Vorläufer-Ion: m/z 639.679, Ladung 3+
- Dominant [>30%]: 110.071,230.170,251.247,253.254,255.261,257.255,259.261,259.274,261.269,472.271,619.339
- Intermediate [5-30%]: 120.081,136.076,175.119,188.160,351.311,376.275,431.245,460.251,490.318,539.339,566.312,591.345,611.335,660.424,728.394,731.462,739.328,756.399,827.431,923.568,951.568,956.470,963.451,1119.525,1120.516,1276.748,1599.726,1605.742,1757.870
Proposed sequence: [+229.1629]-QNFHAETEAGINK[+229.1629] [0.99]
Modifications: a TMT 6/10/11-plex tag on the N-terminus and a TMT 6/10/11-plex tag on K13; Elemental formula: C78[13C]8H135N21[15N]2O26; Theoretical neutral mass: 1916.0158 Da; Intensity explained: 32%; From protein: Ferritin (MGAL_10B059733, A0A8B6CCH6); Protein positions: 8-20; Measured neutral mass: 1916.015 Da; Order not fixed by the main ion series: Q1-N2, T7-E8, G10-I11
Annotated peaks:
| m/z | ion |
|---|---|
| 110.071 | imm H |
| 120.081 | imm F |
| 230.170 | intact tag |
| 376.275 | y1+ |
| 472.271 | b2+ |
| 490.318 | y2+ |
| 591.345 | a3+ |
| 619.339 | b3+ |
| 660.424 | y4+ |
| 731.462 | y5+ |
| 756.399 | b4+ |
| 827.431 | b5+ |
| 956.470 | b6+ |

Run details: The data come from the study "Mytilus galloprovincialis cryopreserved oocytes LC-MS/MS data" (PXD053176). Species sampled: Mytilus galloprovincialis. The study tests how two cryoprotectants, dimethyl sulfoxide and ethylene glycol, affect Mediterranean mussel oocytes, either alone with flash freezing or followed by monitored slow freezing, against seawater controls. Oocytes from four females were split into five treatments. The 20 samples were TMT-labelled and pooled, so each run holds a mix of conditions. The sample: material: oocytes; multiplexed conditions: seawater control, DMSO 1.5 M, ethylene glycol 1.5 M, each cryoprotectant with flash freezing or monitored slow freezing; fraction: 3. Proteolysis was carried out with trypsin. These spectra were measured on LTQ Orbitrap Elite.